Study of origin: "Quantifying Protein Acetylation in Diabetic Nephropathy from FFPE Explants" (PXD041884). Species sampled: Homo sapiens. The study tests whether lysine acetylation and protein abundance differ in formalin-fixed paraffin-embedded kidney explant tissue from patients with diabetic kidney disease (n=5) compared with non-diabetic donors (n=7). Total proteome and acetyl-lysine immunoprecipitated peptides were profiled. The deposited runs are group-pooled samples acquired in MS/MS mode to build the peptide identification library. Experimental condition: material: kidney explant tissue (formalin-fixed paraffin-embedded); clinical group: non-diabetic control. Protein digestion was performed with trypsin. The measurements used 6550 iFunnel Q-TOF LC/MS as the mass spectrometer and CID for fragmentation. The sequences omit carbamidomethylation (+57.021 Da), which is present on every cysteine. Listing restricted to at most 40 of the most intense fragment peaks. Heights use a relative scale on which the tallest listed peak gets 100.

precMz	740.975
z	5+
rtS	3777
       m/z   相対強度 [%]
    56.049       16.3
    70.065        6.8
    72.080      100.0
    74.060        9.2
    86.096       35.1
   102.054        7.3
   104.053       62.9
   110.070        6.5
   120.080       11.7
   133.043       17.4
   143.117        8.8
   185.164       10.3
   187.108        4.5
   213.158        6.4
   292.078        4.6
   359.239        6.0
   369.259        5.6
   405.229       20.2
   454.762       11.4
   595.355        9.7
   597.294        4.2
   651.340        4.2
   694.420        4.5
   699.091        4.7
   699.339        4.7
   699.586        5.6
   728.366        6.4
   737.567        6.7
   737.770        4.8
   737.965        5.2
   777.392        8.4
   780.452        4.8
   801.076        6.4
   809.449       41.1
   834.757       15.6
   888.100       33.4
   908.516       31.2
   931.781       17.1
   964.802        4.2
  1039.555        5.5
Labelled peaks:
359.239	y3
651.340	y5
728.366	y17^3
777.392	y18^3
801.076	y19^3
834.757	y20^3
888.100	y21^3
931.781	y22^3
964.802	y23^3
213.158	b2
369.259	b3
595.355	b5
694.420	b6
809.449	b7
405.229	b7^2
908.516	b8
454.762	b8^2
1039.555	b9
185.164	a2
737.567	precursor-NH3^5
292.078	internal MC
70.065	imm P
72.080	imm V
74.060	imm T
86.096	imm L/I
102.054	imm E
104.053	imm M
110.070	imm H
120.080	imm F
133.043	imm C(cam)
737.770	precursor-NH3^5+i
737.965	precursor-NH3^5+2i
Possible identities:
#1 LVRPEVDVMCTAFHDNEETFLKK(me)YLYEIAR (confidence 15%)
#2 LVRPEVDVMCTAFHDNEETFLK(me)KYLYEIAR (confidence 15%)
Precursor neutral mass: 3699.839 Da